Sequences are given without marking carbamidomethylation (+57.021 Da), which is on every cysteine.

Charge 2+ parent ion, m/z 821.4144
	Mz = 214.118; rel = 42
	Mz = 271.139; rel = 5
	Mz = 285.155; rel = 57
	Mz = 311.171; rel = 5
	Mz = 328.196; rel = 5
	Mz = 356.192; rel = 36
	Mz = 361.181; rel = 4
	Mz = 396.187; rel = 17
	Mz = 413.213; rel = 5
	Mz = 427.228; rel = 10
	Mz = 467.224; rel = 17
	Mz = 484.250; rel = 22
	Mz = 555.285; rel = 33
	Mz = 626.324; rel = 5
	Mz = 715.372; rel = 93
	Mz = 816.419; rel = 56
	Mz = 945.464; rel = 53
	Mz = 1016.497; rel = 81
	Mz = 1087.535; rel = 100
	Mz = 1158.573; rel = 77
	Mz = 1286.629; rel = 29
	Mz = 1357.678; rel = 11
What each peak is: 816.42 y8 | 1286.63 y13 | 1357.68 y14 +A | 214.12 b3 +AAA | 285.16 b4 +A | 356.19 b5 +A | 427.23 b6 +A | 328.20 a5
Ranked matches:
1. AAAAAAAAEQQSSNGPVK (90%)
Modified residues: none
Chemical formula: C67H112N22O26
Calculated mass: 1640.8118 Da
Mass error: +1.5 ppm
Backbone bonds with an ion: 5 of 17
Neutral mass: 1640.814 Da
Stretches of unproven order: A7-Q10, Q11-K18

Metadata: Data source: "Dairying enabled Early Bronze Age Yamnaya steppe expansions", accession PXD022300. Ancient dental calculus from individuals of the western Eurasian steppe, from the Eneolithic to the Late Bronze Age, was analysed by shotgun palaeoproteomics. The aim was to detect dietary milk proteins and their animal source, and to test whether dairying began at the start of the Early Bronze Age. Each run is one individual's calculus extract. Conditions of this sample: organism: Homo sapiens; material: dental calculus (ancient). For digestion, trypsin was used. The mass spectrometer was Q Exactive HF.